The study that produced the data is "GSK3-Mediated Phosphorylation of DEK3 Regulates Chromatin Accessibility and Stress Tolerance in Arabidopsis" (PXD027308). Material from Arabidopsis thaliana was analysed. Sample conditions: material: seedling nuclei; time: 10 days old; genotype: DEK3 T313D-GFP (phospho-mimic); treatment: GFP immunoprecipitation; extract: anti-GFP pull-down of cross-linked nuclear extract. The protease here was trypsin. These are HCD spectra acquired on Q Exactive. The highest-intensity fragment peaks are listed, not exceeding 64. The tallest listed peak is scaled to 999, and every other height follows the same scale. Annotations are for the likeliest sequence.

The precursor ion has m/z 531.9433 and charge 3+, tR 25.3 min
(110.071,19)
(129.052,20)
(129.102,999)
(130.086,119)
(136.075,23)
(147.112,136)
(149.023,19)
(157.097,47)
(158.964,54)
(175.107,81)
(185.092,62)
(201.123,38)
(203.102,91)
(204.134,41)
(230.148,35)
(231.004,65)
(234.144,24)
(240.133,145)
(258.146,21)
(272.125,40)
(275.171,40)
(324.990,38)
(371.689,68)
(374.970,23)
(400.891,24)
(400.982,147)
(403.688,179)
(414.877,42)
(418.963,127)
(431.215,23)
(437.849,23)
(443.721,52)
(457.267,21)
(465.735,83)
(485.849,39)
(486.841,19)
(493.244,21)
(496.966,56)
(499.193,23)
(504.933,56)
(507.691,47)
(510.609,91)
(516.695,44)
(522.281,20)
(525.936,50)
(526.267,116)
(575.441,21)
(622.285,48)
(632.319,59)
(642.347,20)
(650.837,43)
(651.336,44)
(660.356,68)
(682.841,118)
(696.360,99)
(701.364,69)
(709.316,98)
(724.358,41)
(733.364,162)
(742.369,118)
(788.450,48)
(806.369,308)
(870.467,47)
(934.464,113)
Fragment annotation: y1 +K 147.11, y2 +G 204.13, y3 +A 275.17, y5 +AM(ox) 493.24, y6 +E 622.29, y7 +S 709.32, y8 +P 806.37, y8 2+ 403.69, y9 +K 934.46, y12 2+ +SLE 632.32, y13 2+ +T 682.84, y14 2+ +T 733.36, b2 +KT 230.15, b6 660.36, b7 +K 788.45, b14 2+ 724.36, y1-H2O 129.10, y1-NH3 130.09, y3-NH3 258.15, y8-CH4SO 742.37, y8-CH4SO 2+ 371.69, y9-CH4SO 870.47, y13-CH4SO 2+ 650.84, y14-CH4SO 2+ 701.36, b3-H2O 2+ 157.10, b6-H2O 642.35, p-CH4SO 3+ 510.61, p-H2O 3+ 525.94, p-NH3 3+ 526.27, internal TSLE 431.22, y13-CH4SO 2+ iso1 651.34
Putative peptide: KTTSLEKPSEAM(ox)AGK
Estimated confidence: high
Other contenders: none in contention
Mods: oxidation on M12; Calculated mass: 1592.8080 Da; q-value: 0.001; Neutral mass: 1592.808 Da; Residues whose order the peaks leave open: S4-E6, A11-M12